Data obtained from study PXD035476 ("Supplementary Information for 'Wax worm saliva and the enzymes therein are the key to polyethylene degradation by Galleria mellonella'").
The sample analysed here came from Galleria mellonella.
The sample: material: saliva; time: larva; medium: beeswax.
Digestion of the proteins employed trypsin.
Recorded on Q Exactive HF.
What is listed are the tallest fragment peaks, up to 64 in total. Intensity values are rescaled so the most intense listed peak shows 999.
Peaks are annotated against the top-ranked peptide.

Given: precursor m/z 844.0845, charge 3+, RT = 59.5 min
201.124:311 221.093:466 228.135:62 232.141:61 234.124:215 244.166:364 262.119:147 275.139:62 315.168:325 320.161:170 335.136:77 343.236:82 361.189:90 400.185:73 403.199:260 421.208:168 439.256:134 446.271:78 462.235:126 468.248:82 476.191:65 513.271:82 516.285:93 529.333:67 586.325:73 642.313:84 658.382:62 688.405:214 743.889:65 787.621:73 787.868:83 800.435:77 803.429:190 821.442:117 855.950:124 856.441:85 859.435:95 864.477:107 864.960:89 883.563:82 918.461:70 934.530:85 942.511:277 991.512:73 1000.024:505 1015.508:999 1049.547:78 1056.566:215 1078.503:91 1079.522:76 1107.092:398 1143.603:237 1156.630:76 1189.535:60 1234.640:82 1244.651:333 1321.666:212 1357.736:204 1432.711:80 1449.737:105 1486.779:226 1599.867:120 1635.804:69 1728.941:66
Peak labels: 244.17 is y2; 343.24 is y3; 529.33 is y4; 658.38 is y5; 821.44 is y6; 934.53 is y7; 1049.55 is y8; 1234.64 is y10; 1321.67 is y11; 1449.74 is y12; 1635.80 is y13; 201.12 is b2; 315.17 is b3; 462.24 is b4; 803.43 is y6-18; 1432.71 is y12-17; 335.14 is internal GNY; 361.19 is internal NFV
Match: SINFVGNYWQSNADLYEK(cm)VPK
Match confidence: 0.75
Neutral mass: 2529.232 Da